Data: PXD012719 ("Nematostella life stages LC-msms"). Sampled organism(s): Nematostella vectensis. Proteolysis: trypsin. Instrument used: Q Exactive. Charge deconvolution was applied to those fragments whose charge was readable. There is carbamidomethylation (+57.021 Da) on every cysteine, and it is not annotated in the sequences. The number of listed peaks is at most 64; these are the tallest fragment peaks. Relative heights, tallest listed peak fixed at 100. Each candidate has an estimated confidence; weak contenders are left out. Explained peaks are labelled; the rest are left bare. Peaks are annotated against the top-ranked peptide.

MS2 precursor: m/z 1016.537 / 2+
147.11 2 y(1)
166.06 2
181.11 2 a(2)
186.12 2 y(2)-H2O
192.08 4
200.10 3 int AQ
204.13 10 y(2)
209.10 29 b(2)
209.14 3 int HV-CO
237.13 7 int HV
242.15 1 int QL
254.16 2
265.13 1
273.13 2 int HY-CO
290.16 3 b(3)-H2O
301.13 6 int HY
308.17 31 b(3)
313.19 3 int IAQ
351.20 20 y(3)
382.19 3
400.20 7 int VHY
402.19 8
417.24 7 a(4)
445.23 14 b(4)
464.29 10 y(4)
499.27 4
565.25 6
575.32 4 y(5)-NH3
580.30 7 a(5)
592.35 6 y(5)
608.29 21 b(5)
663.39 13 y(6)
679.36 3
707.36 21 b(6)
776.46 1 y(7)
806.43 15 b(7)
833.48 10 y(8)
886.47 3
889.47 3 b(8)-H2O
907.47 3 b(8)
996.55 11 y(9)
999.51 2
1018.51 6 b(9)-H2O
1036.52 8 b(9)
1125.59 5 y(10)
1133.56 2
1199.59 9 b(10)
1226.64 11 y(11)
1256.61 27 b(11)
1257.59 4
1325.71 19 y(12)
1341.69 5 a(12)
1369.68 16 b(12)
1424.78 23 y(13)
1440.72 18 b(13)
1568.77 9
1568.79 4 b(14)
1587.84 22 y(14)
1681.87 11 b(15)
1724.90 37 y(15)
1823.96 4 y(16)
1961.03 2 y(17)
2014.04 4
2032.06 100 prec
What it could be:
1) AHVHYVVTEYGIAQLFGK (99%)
Mods: none
Molecular formula: C96H142N24O25
Theoretical neutral mass: 2031.0578 Da
Explained intensity: 92%
Bond coverage: 17 of 17
Protein match: Uncharacterized protein (NEMVEDRAFT_v1g237598, A7SYK6)
Species: Nematostella vectensis
Measured neutral mass: 2031.059 Da
Stretches of unproven order: none